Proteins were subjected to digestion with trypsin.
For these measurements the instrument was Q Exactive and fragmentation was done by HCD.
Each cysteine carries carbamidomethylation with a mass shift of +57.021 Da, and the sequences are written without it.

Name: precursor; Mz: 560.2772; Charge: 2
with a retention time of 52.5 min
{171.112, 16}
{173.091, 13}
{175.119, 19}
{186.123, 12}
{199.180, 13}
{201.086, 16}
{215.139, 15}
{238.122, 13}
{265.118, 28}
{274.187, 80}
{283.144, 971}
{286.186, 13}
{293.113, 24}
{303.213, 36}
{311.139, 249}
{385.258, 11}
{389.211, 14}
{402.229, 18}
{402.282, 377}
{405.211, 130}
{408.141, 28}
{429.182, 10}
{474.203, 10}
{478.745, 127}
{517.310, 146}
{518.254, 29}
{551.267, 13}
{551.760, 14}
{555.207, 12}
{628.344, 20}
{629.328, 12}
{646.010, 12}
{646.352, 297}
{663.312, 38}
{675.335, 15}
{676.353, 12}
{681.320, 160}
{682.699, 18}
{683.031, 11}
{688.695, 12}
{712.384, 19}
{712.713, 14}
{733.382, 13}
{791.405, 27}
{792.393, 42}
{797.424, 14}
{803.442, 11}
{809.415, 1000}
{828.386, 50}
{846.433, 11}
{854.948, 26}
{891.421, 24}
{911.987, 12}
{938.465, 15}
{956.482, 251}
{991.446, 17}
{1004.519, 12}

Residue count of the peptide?
Its length is 8 residues.

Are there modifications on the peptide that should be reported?
None.

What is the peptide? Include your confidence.
YFYEDVRK
Est. probability: 0.99

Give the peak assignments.
303.21 → y2
402.28 → y3
517.31 → y4
646.35 → y5
809.42 → y6
405.21 → y6^2
956.48 → y7
478.75 → y7^2
311.14 → b2
474.20 → b3
286.19 → y2-NH3
385.26 → y3-NH3
628.34 → y5-H2O
629.33 → y5-NH3
791.41 → y6-H2O
792.39 → y6-NH3
938.47 → y7-H2O
283.14 → a2
551.27 → p-H2O^2
551.76 → p-NH3^2
265.12 → YE-CO internal
293.11 → YE internal
408.14 → YED internal
555.21 → FYED internal

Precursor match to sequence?
The expected m/z is 560.2771, making the error +0.2 ppm.

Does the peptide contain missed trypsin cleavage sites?
1, C-terminal to R7.

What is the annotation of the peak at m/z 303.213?
That peak, m/z 303.213, is y2: the last 2 residues (RK), charge 1+.